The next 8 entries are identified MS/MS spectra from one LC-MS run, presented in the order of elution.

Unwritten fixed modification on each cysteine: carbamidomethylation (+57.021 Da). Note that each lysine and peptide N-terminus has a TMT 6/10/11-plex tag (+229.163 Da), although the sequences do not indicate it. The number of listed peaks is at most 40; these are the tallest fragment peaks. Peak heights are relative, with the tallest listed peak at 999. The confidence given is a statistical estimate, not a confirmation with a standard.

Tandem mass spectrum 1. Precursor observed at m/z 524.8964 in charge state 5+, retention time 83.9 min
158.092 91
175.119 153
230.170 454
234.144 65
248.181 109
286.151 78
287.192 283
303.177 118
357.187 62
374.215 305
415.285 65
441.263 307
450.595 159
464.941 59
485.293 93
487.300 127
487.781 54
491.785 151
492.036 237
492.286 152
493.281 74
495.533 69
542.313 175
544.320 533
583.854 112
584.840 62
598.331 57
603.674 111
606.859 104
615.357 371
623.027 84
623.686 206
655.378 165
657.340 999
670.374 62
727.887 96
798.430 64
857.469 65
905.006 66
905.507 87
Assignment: GPTGDPGKNGDKGHAGLAGAR
How sure: firm, 99%
Precursor error: +0.2 ppm
Backbone bonds with an ion: 15 of 20
Source protein: Collagen alpha-2(I) chain (COL1A2, P08123)
Interpreted peaks:
158.09 y1-NH3+
175.12 y1+
230.17 tag ion
286.15 y3-NH3+
287.19 b1+
303.18 y3+
357.19 y4-NH3+
374.22 y4+
415.29 GK internal
485.29 b3+
487.30 y5+
542.31 b4+
544.32 y6+
583.85 y10++
584.84 b8++
598.33 y7-NH3+
615.36 y7+
623.03 y15+++
623.69 b13+++
655.38 y16+++
657.34 b5+
670.37 b10++
727.89 b11++
798.43 PGKNGD internal

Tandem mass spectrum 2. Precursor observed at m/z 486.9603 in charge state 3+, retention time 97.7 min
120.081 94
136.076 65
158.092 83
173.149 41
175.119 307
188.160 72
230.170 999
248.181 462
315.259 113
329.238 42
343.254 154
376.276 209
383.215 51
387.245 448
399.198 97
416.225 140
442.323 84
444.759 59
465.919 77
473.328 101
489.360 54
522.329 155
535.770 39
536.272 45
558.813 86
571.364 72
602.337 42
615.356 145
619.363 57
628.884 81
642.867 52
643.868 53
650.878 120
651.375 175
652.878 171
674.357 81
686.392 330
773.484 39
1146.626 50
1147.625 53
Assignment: LVEDKPGSR
How sure: firm, 99%
Precursor error: -1.2 ppm
Backbone bonds with an ion: 6 of 8
Source protein: Serine/arginine-rich splicing factor 4 (SRSF4, Q08170)
Interpreted peaks:
158.09 y1-NH3+
175.12 y1+
230.17 tag ion
315.26 a1+
343.25 b1+
387.25 y5++
399.20 y4-NH3+
416.23 y4+
442.32 b2+
444.76 y6++
522.33 b5++
558.81 y8++
571.36 b3+
602.34 EDK internal
686.39 b4+
773.48 y5+

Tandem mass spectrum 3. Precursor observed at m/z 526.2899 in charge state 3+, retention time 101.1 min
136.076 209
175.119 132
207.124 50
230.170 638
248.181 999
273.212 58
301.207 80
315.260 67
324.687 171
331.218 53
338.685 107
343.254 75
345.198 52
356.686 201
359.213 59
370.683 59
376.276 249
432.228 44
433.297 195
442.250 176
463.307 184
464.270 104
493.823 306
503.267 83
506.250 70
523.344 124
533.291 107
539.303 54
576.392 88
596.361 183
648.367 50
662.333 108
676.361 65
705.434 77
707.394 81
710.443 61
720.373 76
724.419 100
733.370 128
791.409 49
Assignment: EM[+15.9949]PHLQYGK
How sure: firm, 99%
Precursor error: -0.4 ppm
Backbone bonds with an ion: 7 of 8
Source protein: Collagen alpha-1(VIII) chain (COL8A1, P27658)
Interpreted peaks:
136.08 immonium Y
230.17 tag ion
331.22 a1+
359.21 b1+
370.68 b4++
376.28 y1+
433.30 y2+
442.25 b2-CH4SO+
506.25 b2+
539.30 b3-CH4SO+
596.36 y3+
676.36 b4-CH4SO+
707.39 y4-NH3+
724.42 y4+

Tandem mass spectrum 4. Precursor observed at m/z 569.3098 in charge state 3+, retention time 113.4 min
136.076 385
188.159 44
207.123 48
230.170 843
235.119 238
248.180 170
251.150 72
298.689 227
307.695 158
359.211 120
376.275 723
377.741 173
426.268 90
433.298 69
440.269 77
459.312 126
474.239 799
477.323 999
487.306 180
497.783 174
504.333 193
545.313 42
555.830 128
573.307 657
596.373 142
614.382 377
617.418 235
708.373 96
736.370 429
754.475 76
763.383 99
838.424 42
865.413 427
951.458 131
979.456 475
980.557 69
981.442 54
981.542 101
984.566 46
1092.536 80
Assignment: EDVYENLHTK
How sure: firm, 99%
Precursor error: -0.7 ppm
Backbone bonds with an ion: 9 of 9
Source protein: Tyrosine-protein phosphatase non-receptor type 6 (PTPN6, P29350)
Interpreted peaks:
136.08 immonium Y
230.17 tag ion
251.15 LH internal
298.69 y3-H2O++
307.70 y3++
359.21 b1+
376.28 y1+
459.31 y2-H2O+
474.24 b2+
477.32 y2+
545.31 a3+
573.31 b3+
596.37 y3-H2O+
614.38 y3+
708.37 a4+
736.37 b4+
865.41 b5+
951.46 a6+
979.46 b6+
1092.54 b7+

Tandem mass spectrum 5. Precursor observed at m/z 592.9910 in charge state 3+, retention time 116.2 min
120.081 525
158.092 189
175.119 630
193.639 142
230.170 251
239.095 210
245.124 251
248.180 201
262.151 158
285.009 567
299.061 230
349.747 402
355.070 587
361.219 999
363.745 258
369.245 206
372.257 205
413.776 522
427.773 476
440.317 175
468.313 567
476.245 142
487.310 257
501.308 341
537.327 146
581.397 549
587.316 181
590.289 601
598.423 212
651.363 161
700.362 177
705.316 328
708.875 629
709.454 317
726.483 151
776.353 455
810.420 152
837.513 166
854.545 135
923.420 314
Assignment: RVLQQFADNDVSR
How sure: firm, 99%
Precursor error: +1.7 ppm
Backbone bonds with an ion: 11 of 12
Source protein: Peroxisomal multifunctional enzyme type 2 (HSD17B4, P51659)
Interpreted peaks:
120.08 immonium F
158.09 y1-NH3+
175.12 y1+
193.64 b1++
230.17 tag ion
245.12 y2-NH3+
262.15 y2+
361.22 y3+
363.75 b4++
427.77 b5++
468.31 b2-NH3+
476.25 y4+
501.31 b6++
581.40 b3-NH3+
587.32 prec-NH3+++
590.29 y5+
598.42 b3+
651.36 b9++
700.36 b10-NH3++
705.32 y6+
708.88 b10++
709.45 b4-NH3+
726.48 b4+
776.35 y7+
837.51 b5-NH3+
854.55 b5+
923.42 y8+

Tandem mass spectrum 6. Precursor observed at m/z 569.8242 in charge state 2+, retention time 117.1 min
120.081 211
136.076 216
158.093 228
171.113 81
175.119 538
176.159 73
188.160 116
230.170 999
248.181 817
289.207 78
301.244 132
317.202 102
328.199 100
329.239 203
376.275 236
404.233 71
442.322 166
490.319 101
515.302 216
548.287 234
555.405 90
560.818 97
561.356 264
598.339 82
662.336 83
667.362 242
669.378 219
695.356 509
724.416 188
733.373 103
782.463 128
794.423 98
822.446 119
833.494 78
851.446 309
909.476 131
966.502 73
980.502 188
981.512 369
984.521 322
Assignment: SSSGFVGLR
How sure: firm, 99%
Precursor error: -0.6 ppm
Backbone bonds with an ion: 7 of 8
Source protein: Ubiquitin carboxyl-terminal hydrolase 24 (USP24, Q9UPU5)
Interpreted peaks:
120.08 immonium F
158.09 y1-NH3+
175.12 y1+
230.17 tag ion
289.21 a1+
317.20 b1+
328.20 y3-NH3+
404.23 b2+
548.29 b4+
560.82 prec-H2O++
667.36 a5+
695.36 b5+
794.42 b6+
822.45 y8+
851.45 b7+

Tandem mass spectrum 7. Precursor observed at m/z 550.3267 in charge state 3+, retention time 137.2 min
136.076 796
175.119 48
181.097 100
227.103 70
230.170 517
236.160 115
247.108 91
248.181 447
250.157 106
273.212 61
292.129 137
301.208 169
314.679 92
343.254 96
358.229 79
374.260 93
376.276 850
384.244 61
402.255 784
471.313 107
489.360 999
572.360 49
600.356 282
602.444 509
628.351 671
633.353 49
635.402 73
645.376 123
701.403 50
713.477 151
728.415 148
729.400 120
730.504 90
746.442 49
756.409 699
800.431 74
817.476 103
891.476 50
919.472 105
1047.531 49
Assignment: ATPEQYQILK
How sure: firm, 99%
Precursor error: -1.1 ppm
Backbone bonds with an ion: 8 of 9
Source protein: Farnesyl pyrophosphate synthase (FDPS, P14324)
Interpreted peaks:
136.08 immonium Y
227.10 PE internal
230.17 tag ion
273.21 a1+
292.13 QY internal
301.21 b1+
374.26 a2+
376.28 y1+
384.24 b2-H2O+
402.26 b2+
471.31 a3+
489.36 y2+
600.36 a4+
602.44 y3+
628.35 b4+
713.48 y4-NH3+
728.42 a5+
730.50 y4+
756.41 b5+
891.48 a6+
919.47 b6+
1047.53 b7+

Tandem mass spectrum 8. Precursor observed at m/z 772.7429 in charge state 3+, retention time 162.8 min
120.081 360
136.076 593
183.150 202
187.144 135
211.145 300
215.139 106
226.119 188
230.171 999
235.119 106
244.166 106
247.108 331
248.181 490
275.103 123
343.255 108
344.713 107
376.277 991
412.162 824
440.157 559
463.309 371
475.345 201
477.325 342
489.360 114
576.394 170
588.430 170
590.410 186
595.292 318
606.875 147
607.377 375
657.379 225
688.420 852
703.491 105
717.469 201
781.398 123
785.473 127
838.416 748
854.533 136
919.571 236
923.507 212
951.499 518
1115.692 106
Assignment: YSDVSGLLANYTDPQSK
How sure: good, 90%
Precursor error: +0.8 ppm
Backbone bonds with an ion: 7 of 16
Source protein: INO80 complex subunit C (INO80C, Q6PI98)
Interpreted peaks:
136.08 immonium Y
230.17 tag ion
344.71 y4++
376.28 y1+
463.31 y2+
595.29 b3+
688.42 y4+
781.40 b5+
838.42 b6+
923.51 a7+
951.50 b7+

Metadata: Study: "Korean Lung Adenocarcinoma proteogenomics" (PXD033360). Origin (species): Homo sapiens. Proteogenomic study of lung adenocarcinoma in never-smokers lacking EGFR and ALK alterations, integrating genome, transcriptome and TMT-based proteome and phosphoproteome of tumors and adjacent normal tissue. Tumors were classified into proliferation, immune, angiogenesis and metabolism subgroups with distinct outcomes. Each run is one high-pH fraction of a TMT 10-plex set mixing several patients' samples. Experimental condition: material: lung tissue; clinical group: never-smoker lung adenocarcinoma without EGFR or ALK alteration; extract: tryptic peptides, high-pH reversed-phase fraction, global proteome; fraction: 24. Proteolysis was carried out with trypsin. MS/MS on Q Exactive, fragmentation by HCD.